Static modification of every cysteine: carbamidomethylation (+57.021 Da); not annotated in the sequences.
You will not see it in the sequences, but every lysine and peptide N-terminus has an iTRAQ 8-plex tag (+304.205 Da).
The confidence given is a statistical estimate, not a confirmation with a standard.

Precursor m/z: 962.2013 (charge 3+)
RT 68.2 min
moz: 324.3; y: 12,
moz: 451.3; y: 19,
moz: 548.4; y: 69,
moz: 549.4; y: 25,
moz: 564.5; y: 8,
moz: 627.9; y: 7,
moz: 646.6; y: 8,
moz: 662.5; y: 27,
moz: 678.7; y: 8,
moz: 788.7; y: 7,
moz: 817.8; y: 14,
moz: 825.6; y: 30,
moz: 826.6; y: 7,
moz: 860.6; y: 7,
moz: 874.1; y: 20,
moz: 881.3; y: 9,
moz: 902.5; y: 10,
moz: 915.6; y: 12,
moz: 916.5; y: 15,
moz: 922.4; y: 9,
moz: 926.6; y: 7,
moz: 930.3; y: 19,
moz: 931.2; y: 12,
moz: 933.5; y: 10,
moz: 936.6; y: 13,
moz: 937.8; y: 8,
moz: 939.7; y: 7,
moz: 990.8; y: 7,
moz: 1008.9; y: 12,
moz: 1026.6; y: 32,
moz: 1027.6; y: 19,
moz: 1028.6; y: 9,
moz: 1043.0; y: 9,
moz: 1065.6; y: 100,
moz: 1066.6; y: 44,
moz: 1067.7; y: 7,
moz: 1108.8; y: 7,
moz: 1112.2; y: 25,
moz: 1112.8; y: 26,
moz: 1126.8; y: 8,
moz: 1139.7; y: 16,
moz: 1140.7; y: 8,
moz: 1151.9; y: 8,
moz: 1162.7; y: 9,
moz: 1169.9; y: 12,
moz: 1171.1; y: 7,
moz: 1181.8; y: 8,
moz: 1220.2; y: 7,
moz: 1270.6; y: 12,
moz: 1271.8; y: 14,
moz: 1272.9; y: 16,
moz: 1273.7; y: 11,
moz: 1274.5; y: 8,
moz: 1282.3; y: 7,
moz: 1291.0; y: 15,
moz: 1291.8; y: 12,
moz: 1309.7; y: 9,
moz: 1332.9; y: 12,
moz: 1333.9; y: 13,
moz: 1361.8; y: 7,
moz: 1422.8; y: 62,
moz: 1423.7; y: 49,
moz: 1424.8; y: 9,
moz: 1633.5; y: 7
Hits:
1) EGFNALEPFLPILISNYNPK	almost certain
PTMs: only the fixed ones
Monoisotopic mass: 2883.5996 Da
Mass error: -6.1 ppm
Bond coverage: 12 of 19
Protein: Small ribosomal subunit protein mS29 (Dap3, A0A0G2K264)
Residues the ladder does not order: E1-L6, P11-L13
Matched peaks: 1065.6 -> b7, 548.4 -> y2, 1422.8 -> b10, 1423.7 -> b10 M+1, 1066.6 -> b7 M+1, 1026.6 -> y6, 825.6 -> y4, 662.5 -> y3, 549.4 -> y2 M+1, 1112.2 -> b17(2+), 1027.6 -> y6 M+1, 930.3 -> b14(2+), 451.3 -> y1, 1139.7 -> y7, 936.6 -> b6, 1309.7 -> b9, 1162.7 -> b8, 1140.7 -> y7 M+1, 937.8 -> b6 M+1, 788.7 -> y11(2+), 939.7 -> y5, 826.6 -> y4 M+1

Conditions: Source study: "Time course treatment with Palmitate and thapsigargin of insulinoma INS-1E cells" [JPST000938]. The sample derives from Rattus rattus. Sample details: material: INS-1E insulinoma cells; strain: INS-1E. The digesting enzyme was trypsin. The instrument in this experiment was LTQ Orbitrap Velos; ions were fragmented by CID. Fragment tolerance: 0.5 m/z.